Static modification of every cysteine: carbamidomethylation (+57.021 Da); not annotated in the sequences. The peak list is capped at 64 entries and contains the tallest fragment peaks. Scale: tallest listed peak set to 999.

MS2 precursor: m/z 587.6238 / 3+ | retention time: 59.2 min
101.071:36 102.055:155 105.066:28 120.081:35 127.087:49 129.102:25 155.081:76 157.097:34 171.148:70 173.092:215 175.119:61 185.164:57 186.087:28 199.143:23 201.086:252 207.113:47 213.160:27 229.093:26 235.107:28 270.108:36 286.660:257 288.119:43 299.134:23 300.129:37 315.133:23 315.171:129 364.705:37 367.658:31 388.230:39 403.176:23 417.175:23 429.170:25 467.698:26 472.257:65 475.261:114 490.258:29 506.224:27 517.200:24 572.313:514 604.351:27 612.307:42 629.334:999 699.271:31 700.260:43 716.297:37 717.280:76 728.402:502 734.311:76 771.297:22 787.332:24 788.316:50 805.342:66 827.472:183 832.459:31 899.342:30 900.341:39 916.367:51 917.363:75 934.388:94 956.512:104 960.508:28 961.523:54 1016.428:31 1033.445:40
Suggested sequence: AESFANNAEVVGPSNVR
Probability: 99%
Monoisotopic mass: 1759.8489 Da
Share of listed intensity explained: 86%
Annotation:
immonium E 102.06
immonium F 120.08
int(GP-CO) 127.09
int(VG-CO) 129.10
int(GP) 155.08
int(VG) 157.10
int(VV-CO) 171.15
a2 173.09
y1 175.12
int(AN) 186.09
int(VV) 199.14
b2 201.09
int(SF-CO) 207.11
int(NN) 229.09
int(SF) 235.11
b3-H2O 270.11
y5²⁺ 286.66
b3 288.12
int(PSN) 299.13
int(ANN) 300.13
y6²⁺ 315.17
y7²⁺ 364.71
y3 388.23
b4-H2O 417.18
int(NNAE) 429.17
y4 475.26
b5 506.22
y5 572.31
y6-NH3 612.31
y6 629.33
b7-H2O 716.30
b7-NH3 717.28
y7 728.40
b7 734.31
b8-H2O 787.33
b8-NH3 788.32
b8 805.34
y8 827.47
b9-NH3 917.36
b9 934.39
y9 956.51
b10-NH3 1016.43

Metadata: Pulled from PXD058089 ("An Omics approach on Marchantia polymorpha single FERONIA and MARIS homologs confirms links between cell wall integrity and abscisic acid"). The sample material stems from Marchantia polymorpha. Recorded for this sample: run type: fraction series; material: thallus with rhizoids; pooled conditions: Tak-1, Tak-2, Mpfer-1, Mpmri-1; extract: strong cation exchange fractionation; fraction: SCX fraction 5. For digestion, trypsin was used. MS/MS on Q Exactive Plus, fragmentation by HCD.